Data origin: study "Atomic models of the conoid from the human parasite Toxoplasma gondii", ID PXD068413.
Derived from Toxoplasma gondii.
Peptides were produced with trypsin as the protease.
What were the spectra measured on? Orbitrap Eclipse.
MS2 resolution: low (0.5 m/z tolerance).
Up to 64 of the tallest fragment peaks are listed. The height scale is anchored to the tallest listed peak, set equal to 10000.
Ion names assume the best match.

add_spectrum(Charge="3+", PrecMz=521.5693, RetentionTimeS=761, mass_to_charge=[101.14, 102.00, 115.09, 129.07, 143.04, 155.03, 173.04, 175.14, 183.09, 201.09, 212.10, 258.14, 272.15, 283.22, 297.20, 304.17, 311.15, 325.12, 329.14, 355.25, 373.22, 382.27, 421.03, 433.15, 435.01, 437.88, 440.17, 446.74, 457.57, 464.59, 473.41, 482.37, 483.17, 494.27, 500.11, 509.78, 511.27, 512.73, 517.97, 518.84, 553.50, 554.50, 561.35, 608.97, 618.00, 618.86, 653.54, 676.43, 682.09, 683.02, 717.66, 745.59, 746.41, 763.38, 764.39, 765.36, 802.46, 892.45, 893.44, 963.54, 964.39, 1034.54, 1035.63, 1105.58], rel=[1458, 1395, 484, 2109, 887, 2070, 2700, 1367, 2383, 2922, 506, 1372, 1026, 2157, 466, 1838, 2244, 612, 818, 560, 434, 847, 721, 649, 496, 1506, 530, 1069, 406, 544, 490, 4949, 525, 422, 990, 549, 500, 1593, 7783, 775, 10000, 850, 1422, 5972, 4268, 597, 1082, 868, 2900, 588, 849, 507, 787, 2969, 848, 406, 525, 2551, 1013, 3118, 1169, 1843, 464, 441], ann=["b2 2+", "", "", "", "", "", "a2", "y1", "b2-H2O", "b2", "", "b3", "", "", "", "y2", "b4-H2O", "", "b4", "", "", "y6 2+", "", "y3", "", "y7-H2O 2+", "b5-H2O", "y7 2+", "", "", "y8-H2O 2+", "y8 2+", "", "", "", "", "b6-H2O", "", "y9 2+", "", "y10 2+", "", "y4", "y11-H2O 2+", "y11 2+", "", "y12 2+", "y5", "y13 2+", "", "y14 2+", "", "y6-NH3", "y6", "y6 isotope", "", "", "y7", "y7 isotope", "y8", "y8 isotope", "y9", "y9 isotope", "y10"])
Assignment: EAGAEAAAESDKEER [firm, 99%]
Modifications: none | Chemical formula: C61H99N19O29 | Calculated monoisotopic mass: 1561.6856 Da | Error: +0.3 ppm | Bond coverage: 14 of 14 | Protein: Uncharacterized protein (TGME49_257300, S8GBP5) | Position in protein: 120-134 | Observed mass: 1561.686 Da | Order not shown by the fragments: none